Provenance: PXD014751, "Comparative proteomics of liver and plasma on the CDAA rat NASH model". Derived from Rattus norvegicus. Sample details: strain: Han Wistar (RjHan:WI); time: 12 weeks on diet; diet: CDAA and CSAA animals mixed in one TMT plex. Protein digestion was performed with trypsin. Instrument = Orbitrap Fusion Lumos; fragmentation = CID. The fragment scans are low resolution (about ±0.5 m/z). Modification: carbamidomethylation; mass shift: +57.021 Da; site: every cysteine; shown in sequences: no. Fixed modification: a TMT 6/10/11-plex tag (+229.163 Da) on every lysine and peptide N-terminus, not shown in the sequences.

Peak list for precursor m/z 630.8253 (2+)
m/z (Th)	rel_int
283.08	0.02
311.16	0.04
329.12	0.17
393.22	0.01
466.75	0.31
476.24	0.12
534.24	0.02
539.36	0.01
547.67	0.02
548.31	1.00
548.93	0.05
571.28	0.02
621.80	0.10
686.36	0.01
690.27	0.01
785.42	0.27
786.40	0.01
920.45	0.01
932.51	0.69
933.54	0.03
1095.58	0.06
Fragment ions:
ion	m/z
y2	329.12
y3	476.24
y5	690.27
b4	686.36
b5	785.42
b6	932.51
b7	1095.58
y2-H2O	311.16
prec-H2O²⁺	621.80
b5+i	786.40
b6+i	933.54
Interpretation: NNIDVFYF (prob. 99%)
Modifications: only the fixed ones; Theoretical neutral mass: 1259.6389 Da; Mass error: -2.3 ppm; Explained intensity: 51%; Measured neutral mass: 1259.636 Da